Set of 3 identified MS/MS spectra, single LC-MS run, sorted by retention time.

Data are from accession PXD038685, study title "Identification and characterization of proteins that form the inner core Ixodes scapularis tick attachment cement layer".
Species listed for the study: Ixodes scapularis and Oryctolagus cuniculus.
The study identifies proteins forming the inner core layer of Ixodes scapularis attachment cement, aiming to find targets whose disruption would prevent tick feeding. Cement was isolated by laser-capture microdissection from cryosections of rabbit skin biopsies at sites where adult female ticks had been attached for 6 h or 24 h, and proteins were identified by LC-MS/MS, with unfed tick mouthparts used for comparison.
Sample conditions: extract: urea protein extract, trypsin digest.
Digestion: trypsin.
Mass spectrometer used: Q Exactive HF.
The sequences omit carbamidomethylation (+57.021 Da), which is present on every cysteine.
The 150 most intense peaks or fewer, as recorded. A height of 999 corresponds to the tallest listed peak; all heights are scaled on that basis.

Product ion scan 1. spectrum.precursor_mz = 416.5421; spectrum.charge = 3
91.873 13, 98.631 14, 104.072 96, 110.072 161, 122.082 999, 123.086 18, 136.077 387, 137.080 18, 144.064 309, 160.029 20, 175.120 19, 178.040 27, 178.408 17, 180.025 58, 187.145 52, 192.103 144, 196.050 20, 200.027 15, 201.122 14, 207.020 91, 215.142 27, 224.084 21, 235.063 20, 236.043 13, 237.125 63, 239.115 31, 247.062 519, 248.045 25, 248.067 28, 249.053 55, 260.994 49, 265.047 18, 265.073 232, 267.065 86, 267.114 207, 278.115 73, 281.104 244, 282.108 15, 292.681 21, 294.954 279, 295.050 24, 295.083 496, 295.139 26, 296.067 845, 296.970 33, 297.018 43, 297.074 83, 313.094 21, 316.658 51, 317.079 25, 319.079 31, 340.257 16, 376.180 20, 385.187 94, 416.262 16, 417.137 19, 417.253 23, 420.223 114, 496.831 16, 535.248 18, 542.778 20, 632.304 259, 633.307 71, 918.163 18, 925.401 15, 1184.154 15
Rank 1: YTLTHPDGTSR (confident, 99%)
Explained intensity: 19%; Order not fixed by the main ion series: T2-T4, G8-S10
Explained peaks: 110.07 imm. H, 136.08 imm. Y, 137.08 imm. Y isotope, 175.12 y1, 237.13 a2, 316.66 y6^2+, 376.18 y7-H2O^2+, 385.19 y7^2+, 420.22 y4, 535.25 y5, 542.78 y10^2+, 632.30 y6, 633.31 y6 isotope

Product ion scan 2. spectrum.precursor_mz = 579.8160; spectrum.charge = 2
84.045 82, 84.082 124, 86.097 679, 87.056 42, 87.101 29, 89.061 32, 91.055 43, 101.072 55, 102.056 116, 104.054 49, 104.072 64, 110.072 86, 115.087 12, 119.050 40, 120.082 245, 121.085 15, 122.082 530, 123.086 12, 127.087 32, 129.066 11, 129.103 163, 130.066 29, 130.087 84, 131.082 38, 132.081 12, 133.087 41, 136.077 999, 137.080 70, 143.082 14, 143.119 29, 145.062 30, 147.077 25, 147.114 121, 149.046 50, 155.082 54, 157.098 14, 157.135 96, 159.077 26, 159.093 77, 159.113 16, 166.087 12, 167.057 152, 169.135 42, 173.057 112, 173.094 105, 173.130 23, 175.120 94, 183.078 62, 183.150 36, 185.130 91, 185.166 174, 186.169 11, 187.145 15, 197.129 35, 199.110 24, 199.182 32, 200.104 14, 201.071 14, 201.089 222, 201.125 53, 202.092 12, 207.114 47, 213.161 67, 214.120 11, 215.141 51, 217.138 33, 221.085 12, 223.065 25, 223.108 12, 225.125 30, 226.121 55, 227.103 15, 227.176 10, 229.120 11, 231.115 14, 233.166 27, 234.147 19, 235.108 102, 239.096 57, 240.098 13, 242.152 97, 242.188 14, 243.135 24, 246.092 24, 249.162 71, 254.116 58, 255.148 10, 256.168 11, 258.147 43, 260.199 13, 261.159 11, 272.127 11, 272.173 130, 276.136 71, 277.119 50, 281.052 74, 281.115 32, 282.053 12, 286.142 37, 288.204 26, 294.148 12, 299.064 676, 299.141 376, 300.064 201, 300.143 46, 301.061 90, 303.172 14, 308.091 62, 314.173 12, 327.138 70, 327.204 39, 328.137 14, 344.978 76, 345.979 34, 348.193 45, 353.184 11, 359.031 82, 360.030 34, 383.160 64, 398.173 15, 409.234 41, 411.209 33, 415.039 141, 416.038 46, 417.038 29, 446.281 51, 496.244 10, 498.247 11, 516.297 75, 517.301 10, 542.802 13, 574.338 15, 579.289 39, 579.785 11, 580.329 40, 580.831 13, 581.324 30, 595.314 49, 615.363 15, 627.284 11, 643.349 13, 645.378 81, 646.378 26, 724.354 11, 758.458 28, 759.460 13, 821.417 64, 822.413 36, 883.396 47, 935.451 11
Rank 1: EAAELAQWIK (confident, 99%)
Explained intensity: 23%; Order not fixed by the main ion series: E1-A2
Explained peaks: 84.05 imm. E-H2O, 84.08 imm. K-NH3, 86.10 imm. L/I, 87.10 imm. L/I isotope, 101.07 imm. Q, 102.06 a1, 129.10 y1-H2O, 130.09 y1-NH3, 147.11 y1, 159.09 imm. W, 173.09 a2, 183.08 b2-H2O, 201.09 b2, 202.09 b2 isotope, 242.19 y2-H2O, 254.12 b3-H2O, 260.20 y2, 272.13 b3, 383.16 b4-H2O, 446.28 y3, 496.24 b5-H2O, 574.34 y4, 645.38 y5, 646.38 y5 isotope, 758.46 y6, 759.46 y6 isotope
Probably mixed in: YYYALMNPEWHPR, charge 3, m/z 580.61; its peaks: 175.12 y1, 272.17 y2, 327.14 b2, 409.23 y3, 595.31 y4, 724.35 y5, 935.45 y7

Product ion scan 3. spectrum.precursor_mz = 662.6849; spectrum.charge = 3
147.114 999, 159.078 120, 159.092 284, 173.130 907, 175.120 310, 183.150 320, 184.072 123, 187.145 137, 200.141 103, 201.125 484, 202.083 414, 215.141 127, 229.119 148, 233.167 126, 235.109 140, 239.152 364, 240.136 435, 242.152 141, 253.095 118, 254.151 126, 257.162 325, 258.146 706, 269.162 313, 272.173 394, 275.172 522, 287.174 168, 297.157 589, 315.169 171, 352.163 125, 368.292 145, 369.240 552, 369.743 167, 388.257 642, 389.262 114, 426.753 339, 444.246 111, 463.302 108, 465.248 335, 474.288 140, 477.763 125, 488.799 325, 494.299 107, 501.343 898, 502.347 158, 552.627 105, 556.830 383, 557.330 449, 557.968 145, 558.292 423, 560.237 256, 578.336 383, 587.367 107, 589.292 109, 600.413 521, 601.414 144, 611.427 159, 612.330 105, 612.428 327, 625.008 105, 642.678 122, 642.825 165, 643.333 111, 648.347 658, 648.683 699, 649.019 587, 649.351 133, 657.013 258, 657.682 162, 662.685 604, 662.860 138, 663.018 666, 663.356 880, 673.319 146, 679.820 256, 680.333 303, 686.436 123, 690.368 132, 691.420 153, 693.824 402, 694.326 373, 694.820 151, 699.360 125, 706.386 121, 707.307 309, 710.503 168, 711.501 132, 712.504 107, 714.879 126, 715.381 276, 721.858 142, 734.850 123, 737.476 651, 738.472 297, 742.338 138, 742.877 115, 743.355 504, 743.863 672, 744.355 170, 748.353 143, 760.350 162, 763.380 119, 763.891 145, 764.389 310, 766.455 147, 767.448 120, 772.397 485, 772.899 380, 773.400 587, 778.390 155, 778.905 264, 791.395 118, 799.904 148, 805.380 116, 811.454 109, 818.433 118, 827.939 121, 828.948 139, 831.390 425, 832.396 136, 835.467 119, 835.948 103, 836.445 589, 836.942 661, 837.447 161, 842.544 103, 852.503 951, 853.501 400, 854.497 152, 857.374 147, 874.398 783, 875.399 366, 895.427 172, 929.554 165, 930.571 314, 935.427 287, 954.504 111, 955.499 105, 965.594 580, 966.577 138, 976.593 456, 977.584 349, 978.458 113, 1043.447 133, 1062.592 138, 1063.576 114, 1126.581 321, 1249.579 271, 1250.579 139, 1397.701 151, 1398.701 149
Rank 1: IVSTTSLESM[Oxidation]KSLNKGM[Oxidation]K (fairly confident, 90%)
Explained intensity: 8%; Organism: Ixodes scapularis; Order not fixed by the main ion series: I1-T5, E8-S12, G16-M17
Explained peaks: 147.11 y1, 240.14 y4^2+, 297.16 y5^2+, 642.83 y11^2+, 643.33 y11^2+ isotope, 657.01 p-NH3^3+, 690.37 y12-H2O^2+, 699.36 y12^2+, 706.39 y6, 742.88 y13^2+, 818.43 b15^2+, 1397.70 y12, 1398.70 y12 isotope